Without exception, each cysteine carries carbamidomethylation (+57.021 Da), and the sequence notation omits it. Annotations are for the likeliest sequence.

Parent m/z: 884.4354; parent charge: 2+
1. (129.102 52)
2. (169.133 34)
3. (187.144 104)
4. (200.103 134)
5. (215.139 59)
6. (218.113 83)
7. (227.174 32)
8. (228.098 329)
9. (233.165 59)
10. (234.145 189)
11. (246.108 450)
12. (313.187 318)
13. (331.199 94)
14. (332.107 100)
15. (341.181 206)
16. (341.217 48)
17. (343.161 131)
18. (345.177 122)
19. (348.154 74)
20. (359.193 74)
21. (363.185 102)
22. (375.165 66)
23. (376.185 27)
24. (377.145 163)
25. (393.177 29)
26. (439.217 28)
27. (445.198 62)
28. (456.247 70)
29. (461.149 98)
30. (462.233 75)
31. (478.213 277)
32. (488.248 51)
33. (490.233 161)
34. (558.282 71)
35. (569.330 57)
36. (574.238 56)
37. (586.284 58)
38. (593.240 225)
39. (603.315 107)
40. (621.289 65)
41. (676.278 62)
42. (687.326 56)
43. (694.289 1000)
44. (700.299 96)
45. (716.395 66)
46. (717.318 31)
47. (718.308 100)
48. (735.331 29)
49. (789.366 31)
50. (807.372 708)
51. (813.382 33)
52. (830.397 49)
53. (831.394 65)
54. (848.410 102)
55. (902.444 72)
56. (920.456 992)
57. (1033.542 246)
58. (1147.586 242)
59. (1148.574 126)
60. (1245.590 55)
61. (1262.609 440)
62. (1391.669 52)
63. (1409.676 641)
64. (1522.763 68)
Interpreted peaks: 234.145 [y2 +SK], 363.185 [y3 +E], 478.213 [y4 +D], 593.240 [y5 +D], 694.289 [y6 +T], 807.372 [y7 +I], 920.456 [y8 +L], 1033.542 [y9 +I], 1147.586 [y10 +N], 1262.609 [y11 +D], 1409.676 [y12 +F], 1522.763 [y13 +I], 246.108 [b3 +SGT], 359.193 [b4 +I], 621.289 [b6 +FD], 735.331 [b7 +N], 848.410 [b8 +I], 129.102 [y1-H2O], 345.177 [y3-H2O], 676.278 [y6-H2O], 789.366 [y7-H2O], 902.444 [y8-H2O], 1245.590 [y11-NH3], 1391.669 [y12-H2O], 228.098 [b3-H2O], 341.181 [b4-H2O], 488.248 [b5-H2O], 717.318 [b7-H2O], 718.308 [b7-NH3], 830.397 [b8-H2O], 831.394 [b8-NH3], 218.113 [a3], 331.199 [a4], 187.144 [internal TI-CO], 215.139 [internal TI], 227.174 [internal IL], 332.107 [internal TDD], 341.217 [internal NIL], 343.161 [internal DNI], 376.185 [internal IFD], 377.145 [internal FDN], 456.247 [internal DNIL], 461.149 [internal TDDE], 490.233 [internal IFDN]
Suggested sequence: SGTIFDNILITDDESK (high, 99%)
Modifications: none; Molecular formula: C76H122N18O30; Precursor mass error: -0.7 ppm; Bonds covered: 12 of 15; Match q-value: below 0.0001; From protein: Calreticulin (MEDL_18512, A0A8S3R7D4); Position in protein: 323-338; Species: Mytilus edulis

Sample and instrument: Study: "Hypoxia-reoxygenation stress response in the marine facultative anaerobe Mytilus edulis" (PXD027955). Organism: Mytilus edulis. Sample conditions: material: digestive gland mitochondria; extract: phosphoprotein enrichment; treatment: normoxic control. Protease: trypsin. Spectrometer: Q Exactive.